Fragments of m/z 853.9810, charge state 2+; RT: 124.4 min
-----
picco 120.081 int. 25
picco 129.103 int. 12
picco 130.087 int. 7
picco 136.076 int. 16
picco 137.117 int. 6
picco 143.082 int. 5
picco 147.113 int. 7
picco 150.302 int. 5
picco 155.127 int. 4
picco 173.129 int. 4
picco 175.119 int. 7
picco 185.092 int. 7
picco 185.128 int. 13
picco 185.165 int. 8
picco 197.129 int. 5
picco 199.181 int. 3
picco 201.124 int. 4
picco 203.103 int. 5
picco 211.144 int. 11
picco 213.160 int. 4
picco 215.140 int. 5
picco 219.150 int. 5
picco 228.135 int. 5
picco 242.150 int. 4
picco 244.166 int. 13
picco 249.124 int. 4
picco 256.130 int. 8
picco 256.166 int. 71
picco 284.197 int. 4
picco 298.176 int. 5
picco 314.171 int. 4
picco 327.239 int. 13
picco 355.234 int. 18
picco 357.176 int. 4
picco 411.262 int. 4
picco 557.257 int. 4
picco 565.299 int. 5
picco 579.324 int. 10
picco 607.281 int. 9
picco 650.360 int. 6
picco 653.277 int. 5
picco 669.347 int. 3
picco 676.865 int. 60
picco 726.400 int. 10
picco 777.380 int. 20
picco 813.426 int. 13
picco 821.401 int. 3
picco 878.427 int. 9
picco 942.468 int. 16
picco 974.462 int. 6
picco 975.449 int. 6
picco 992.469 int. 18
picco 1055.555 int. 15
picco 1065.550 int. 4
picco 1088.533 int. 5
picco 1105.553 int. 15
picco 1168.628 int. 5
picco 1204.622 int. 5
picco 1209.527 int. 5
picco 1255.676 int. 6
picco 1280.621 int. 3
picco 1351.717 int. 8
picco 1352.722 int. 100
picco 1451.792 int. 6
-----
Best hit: AAIVPSLIEYAGTHVR[Label:13C(6)15N(4)], 0.99
Formula: C71[13C]6H125N17[15N]4O22
Theoretical neutral mass: 1705.9391 Da
Precursor mass error: +4.9 ppm
Intensity explained: 61%
Bond coverage: 12 of 15
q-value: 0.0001
Protein match: Vacuolar protein sorting-associated protein 45 (Vps45, Q9VHB5)
Location: 420-435
Organism: Drosophila melanogaster
Measured neutral mass: 1705.947 Da
Fragment ions:
-----
picco 120.081 int. 25 = unknown
picco 129.103 int. 12 = unknown
picco 130.087 int. 7 = unknown
picco 136.076 int. 16 = Imm-Y
picco 137.117 int. 6 = unknown
picco 143.082 int. 5 = b2+
picco 147.113 int. 7 = unknown
picco 150.302 int. 5 = unknown
picco 155.127 int. 4 = unknown
picco 173.129 int. 4 = int(SL-CO)
picco 175.119 int. 7 = unknown
picco 185.092 int. 7 = int(PS)
picco 185.128 int. 13 = y1+
picco 185.165 int. 8 = int(IV-CO)
picco 197.129 int. 5 = int(VP)
picco 199.181 int. 3 = unknown
picco 201.124 int. 4 = int(SL)
picco 203.103 int. 5 = unknown
picco 211.144 int. 11 = unknown
picco 213.160 int. 4 = int(IV)
picco 215.140 int. 5 = unknown
picco 219.150 int. 5 = unknown
picco 228.135 int. 5 = unknown
picco 242.150 int. 4 = unknown
picco 244.166 int. 13 = unknown
picco 249.124 int. 4 = unknown
picco 256.130 int. 8 = unknown
picco 256.166 int. 71 = b3+
picco 284.197 int. 4 = y2+
picco 298.176 int. 5 = int(PSL)
picco 314.171 int. 4 = unknown
picco 327.239 int. 13 = a4+
picco 355.234 int. 18 = b4+
picco 357.176 int. 4 = unknown
picco 411.262 int. 4 = int(PSLI)
picco 557.257 int. 4 = unknown
picco 565.299 int. 5 = unknown
picco 579.324 int. 10 = y5+
picco 607.281 int. 9 = unknown
picco 650.360 int. 6 = y6+
picco 653.277 int. 5 = unknown
picco 669.347 int. 3 = unknown
picco 676.865 int. 60 = y12++
picco 726.400 int. 10 = y13++
picco 777.380 int. 20 = unknown
picco 813.426 int. 13 = y7+
picco 821.401 int. 3 = unknown
picco 878.427 int. 9 = unknown
picco 942.468 int. 16 = y8+
picco 974.462 int. 6 = unknown
picco 975.449 int. 6 = unknown
picco 992.469 int. 18 = unknown
picco 1055.555 int. 15 = y9+
picco 1065.550 int. 4 = unknown
picco 1088.533 int. 5 = unknown
picco 1105.553 int. 15 = unknown
picco 1168.628 int. 5 = y10+
picco 1204.622 int. 5 = unknown
picco 1209.527 int. 5 = unknown
picco 1255.676 int. 6 = y11+
picco 1280.621 int. 3 = unknown
picco 1351.717 int. 8 = unknown
picco 1352.722 int. 100 = y12+
picco 1451.792 int. 6 = y13+
-----

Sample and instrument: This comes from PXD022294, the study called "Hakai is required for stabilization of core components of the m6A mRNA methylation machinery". Source species: Drosophila melanogaster. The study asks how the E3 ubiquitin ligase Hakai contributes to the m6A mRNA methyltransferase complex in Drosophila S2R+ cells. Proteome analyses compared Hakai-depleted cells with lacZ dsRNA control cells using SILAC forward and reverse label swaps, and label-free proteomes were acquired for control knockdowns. Sample conditions: strain: S2R+; material: cells; silac mix: Hakai knockdown (heavy) vs lacZ control knockdown (light), forward. Enzyme used for proteolysis: trypsin. Instrument used: Q Exactive Plus. Fragmentation used: HCD.